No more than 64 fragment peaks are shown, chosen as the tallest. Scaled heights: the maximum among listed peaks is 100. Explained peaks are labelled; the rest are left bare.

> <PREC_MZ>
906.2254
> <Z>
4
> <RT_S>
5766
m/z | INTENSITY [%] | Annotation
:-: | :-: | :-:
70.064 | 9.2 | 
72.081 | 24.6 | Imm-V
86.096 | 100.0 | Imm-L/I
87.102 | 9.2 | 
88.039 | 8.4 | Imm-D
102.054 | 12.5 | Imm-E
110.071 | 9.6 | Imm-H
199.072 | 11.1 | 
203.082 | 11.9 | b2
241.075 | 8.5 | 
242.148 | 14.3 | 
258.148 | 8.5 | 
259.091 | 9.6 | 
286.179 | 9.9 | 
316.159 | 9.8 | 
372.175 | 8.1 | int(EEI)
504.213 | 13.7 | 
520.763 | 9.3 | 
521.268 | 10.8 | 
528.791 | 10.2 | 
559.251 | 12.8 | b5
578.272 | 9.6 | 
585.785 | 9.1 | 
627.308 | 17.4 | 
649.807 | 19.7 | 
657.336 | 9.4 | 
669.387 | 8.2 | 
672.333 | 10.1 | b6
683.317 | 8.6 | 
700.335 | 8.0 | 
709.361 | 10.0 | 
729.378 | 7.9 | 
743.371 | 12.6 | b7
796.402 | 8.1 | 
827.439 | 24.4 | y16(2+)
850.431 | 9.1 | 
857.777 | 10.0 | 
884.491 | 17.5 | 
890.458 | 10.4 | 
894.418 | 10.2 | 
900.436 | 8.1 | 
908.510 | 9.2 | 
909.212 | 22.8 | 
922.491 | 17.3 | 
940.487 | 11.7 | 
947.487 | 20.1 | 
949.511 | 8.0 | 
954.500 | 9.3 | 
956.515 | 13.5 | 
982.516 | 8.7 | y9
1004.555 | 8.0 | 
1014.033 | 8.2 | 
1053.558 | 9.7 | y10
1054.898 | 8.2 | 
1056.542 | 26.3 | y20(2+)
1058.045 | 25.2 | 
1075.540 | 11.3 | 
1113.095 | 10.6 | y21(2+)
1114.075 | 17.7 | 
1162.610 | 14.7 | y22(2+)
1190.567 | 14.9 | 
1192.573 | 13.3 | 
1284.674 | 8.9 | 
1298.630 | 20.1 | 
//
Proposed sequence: AMLQDIAVLTGGQVISEEIGLSLETATLEHLGNAK, probability 0.90
Modifications: none | Formula: C157H265N41O54S | Share of listed intensity explained: 35% | Cleavages seen: 10 of 34 | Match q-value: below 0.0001 | Measured neutral mass: 3620.872 Da | Order not fixed by the main ion series: A1-M2, L3-D5, V8-Q13, S16-I19, G20-T25, T27-K35
Probably co-isolated: LPDEVELMIEELLDQPMTVVESGK/3 at m/z 905.45, with b6 683.317, b7 796.402, y8 850.431, y10 1075.540, y11 1190.567

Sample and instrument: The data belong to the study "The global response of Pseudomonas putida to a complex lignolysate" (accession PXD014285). Organism(s): Pseudomonas putida KT2440. Sample conditions: strain: KT2440; material: cell pellet; time: 10 hours. For digestion, trypsin was used. These spectra were measured on 6550 iFunnel Q-TOF LC/MS.